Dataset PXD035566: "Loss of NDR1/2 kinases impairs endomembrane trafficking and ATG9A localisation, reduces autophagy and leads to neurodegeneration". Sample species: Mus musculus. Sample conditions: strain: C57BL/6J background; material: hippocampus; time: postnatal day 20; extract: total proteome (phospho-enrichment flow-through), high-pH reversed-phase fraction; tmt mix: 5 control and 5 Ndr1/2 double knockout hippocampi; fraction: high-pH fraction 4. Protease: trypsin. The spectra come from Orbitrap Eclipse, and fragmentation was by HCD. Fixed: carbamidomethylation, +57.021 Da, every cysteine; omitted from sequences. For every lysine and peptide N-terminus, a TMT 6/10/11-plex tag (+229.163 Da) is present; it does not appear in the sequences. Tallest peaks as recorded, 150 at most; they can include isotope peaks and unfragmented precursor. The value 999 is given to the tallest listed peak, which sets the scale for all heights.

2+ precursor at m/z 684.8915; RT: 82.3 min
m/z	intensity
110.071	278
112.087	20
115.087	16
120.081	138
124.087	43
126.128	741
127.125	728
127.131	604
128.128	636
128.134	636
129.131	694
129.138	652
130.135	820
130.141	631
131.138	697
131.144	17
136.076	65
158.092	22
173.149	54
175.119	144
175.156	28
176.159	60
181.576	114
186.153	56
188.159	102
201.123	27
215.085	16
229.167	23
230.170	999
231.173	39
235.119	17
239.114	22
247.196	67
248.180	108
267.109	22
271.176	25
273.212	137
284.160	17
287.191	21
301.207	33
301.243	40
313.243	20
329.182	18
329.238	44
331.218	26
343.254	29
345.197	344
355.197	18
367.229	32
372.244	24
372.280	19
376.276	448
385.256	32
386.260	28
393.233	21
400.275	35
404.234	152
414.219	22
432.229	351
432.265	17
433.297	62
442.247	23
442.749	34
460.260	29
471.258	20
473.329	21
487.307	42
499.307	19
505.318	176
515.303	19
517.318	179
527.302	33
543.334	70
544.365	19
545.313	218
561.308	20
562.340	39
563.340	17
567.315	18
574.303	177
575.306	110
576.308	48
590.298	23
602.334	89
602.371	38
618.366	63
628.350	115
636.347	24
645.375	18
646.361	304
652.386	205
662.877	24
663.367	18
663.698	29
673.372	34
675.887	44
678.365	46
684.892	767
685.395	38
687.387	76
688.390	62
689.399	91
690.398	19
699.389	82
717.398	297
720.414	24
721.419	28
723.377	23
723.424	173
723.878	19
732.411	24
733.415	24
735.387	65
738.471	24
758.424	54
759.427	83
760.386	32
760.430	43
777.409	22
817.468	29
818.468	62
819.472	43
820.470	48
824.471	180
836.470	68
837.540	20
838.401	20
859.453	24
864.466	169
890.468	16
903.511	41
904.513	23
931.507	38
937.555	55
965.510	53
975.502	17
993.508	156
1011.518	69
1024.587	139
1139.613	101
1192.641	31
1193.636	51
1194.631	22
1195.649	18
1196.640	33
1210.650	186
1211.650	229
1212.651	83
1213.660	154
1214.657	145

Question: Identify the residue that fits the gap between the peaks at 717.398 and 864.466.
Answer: The difference is 147.068, which corresponds to phenylalanine (F), residue mass 147.068.

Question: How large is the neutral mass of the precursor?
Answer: The neutral mass is 1367.768 Da, from (m/z − 1.00728) × 2.

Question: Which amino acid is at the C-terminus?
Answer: Residue: lysine (K).

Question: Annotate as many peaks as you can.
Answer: 376.276 [y1 +K], 505.318 [y2 +E], 652.386 [y3 +F], 723.424 [y4 +A], 824.471 [y5 +T], 937.555 [y6 +L], 1024.587 [y7 +S], 345.197 [b1 +D], 432.229 [b2 +S], 545.313 [b3 +L], 646.361 [b4 +T], 717.398 [b5 +A], 864.466 [b6 +F], 993.508 [b7 +E], 487.307 [y2-H2O], 414.219 [b2-H2O], 527.302 [b3-H2O], 628.350 [b4-H2O], 699.389 [b5-H2O], 975.502 [b7-H2O], 404.234 [a2], 517.318 [a3], 618.366 [a4], 689.399 [a5], 836.470 [a6], 965.510 [a7], 675.887 [precursor-H2O++], 684.892 [precursor++], 201.123 [internal SL], 120.081 [immonium F], 230.170 [whole tag], 126.128 [reporter ion], 127.125 [reporter ion], 127.131 [reporter ion], 128.128 [reporter ion], 128.134 [reporter ion], 129.131 [reporter ion], 129.138 [reporter ion], 130.135 [reporter ion], 130.141 [reporter ion], 131.138 [reporter ion], 131.144 [reporter ion], 231.173 [whole tag isotope], 685.395 [precursor++ isotope], 690.398 [a5 isotope]

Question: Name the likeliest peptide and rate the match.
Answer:
1) DSLTAFEK [0.99]
Another precursor seems to contribute: AASDIAMTELPPTHPIR, charge 3, m/z 683.70; its peaks: 175.119 [y1], 372.244 [b2], 385.256 [y3], 574.303 [b4], 687.387 [b5], 720.414 [y6], 758.424 [b6], 817.468 [y7]